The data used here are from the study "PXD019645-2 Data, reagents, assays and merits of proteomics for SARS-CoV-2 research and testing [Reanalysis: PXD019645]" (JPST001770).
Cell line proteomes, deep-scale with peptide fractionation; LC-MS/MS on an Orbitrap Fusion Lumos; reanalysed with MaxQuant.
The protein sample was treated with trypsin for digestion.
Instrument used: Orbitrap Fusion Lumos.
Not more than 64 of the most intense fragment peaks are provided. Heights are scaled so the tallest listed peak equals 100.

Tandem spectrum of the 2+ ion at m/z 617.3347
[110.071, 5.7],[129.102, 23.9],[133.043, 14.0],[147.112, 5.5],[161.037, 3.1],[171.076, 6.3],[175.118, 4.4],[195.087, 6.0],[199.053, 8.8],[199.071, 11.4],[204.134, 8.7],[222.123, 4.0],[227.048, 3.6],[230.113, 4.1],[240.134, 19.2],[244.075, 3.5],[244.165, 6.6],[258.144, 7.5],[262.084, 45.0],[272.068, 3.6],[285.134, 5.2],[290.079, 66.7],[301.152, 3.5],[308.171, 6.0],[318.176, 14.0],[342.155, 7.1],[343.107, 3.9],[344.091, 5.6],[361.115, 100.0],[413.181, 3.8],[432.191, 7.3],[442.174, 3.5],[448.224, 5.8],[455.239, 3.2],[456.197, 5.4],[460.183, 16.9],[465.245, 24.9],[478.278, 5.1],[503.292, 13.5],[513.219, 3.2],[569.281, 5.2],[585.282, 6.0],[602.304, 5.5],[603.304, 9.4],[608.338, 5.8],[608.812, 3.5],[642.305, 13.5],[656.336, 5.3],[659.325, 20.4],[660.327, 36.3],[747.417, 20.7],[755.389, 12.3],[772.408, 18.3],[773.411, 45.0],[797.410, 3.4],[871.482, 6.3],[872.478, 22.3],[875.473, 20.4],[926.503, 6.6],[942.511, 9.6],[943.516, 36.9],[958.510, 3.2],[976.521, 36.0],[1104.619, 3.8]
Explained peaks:
y1 +R 175.118
y4 +TIN 503.292
y6 +MI 747.417
y7 +Q 875.473
y8 +T 976.521
y9 +K 1104.619
b2 +EK 258.144
y8-H2O 958.510
b2-H2O 240.134
Ranking: {"EKTQMITINR": 0.99}
Chemical formula: C51H92N16O17S
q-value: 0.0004
Stretches of unproven order: M5-I6, T7-N9